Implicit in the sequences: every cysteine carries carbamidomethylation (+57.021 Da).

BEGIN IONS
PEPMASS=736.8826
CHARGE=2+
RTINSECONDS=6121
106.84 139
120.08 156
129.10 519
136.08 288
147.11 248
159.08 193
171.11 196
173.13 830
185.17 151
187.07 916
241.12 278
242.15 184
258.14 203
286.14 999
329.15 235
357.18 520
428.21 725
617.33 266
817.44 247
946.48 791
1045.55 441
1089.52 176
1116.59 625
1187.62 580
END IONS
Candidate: DAVAAVESLNNIEK [99%]
Modifications: none; Chemical formula: C62H105N17O24; Error: -0.8 ppm; Intensity explained: 77%; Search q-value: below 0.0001; Organism: Caenorhabditis elegans; Residues the ladder does not order: D1-A2, S8-L9, N10-E13
Ion assignments:
  147.11 y1
  617.33 y5
  817.44 y7
  946.48 y8
  1045.55 y9
  1116.59 y10
  1187.62 y11
  187.07 b2
  286.14 b3
  357.18 b4
  428.21 b5
  129.10 y1-18
  159.08 a2
  258.14 a3
  171.11 int(AV)
  242.15 int(AVA)

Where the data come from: Taxonomy: Caenorhabditis elegans. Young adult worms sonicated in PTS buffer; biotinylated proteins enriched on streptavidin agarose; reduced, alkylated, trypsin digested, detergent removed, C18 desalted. Sample details: material: whole animals, neuronal proteins labelled by TurboID; genotype: pan-neuronal pkc-1(A160E) gain of function; pan-neuronal TurboID; time: young adult; extract: streptavidin-enriched proteins, total peptides. The proteins were cleaved with trypsin. MS/MS on Q Exactive HF, fragmentation by HCD.